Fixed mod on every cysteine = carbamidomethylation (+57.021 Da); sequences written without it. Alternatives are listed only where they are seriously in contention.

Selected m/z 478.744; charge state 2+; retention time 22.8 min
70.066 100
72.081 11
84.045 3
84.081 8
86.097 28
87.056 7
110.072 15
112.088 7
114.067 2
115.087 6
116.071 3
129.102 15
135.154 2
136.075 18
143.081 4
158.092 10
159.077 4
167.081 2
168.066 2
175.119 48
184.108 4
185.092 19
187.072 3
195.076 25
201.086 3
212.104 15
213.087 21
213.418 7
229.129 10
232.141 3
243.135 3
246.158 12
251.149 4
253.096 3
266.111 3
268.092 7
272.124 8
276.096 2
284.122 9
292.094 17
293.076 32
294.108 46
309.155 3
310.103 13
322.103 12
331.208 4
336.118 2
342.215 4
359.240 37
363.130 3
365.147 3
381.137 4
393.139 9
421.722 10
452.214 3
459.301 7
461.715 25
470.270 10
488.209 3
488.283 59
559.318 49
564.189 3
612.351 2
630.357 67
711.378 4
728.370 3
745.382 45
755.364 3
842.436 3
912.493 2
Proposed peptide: NPDAAELAR
Assignment confidence: 99%
PTMs: none | Intensity explained: 69% | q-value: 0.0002 | Order taken from the database: none
Fragment assignments:
- 70.07: imm P
- 84.05: imm E-H2O
- 86.10: imm L/I
- 87.06: a1
- 112.09: imm R-NH3
- 115.09: int(AA-CO)
- 143.08: int(AA)
- 158.09: y1-NH3
- 159.08: int(DA-CO)
- 175.12: y1
- 184.11: a2
- 185.09: int(PD-CO)
- 187.07: int(DA)
- 195.08: b2-NH3
- 201.09: int(AE)
- 212.10: b2
- 213.09: int(PD)
- 229.13: y2-NH3
- 243.14: int(EL)
- 246.16: y2
- 272.12: int(AAE)
- 284.12: int(PDA)
- 310.10: b3-NH3
- 342.22: y3-NH3
- 359.24: y3
- 381.14: b4-NH3
- 421.72: y8²⁺
- 470.27: y4-H2O
- 488.28: y4
- 559.32: y5
- 612.35: y6-H2O
- 630.36: y6
- 745.38: y7
- 842.44: y8

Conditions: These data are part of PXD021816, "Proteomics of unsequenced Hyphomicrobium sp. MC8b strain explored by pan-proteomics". The origin of the sample is Hyphomicrobium sp. MC8b. Recorded for this sample: strain: MC8b; material: cells; medium: mineral minimal medium; time: exponential phase; genome: PRJEB40967. Protease used: trypsin. The instrument in this experiment was Q Exactive HF.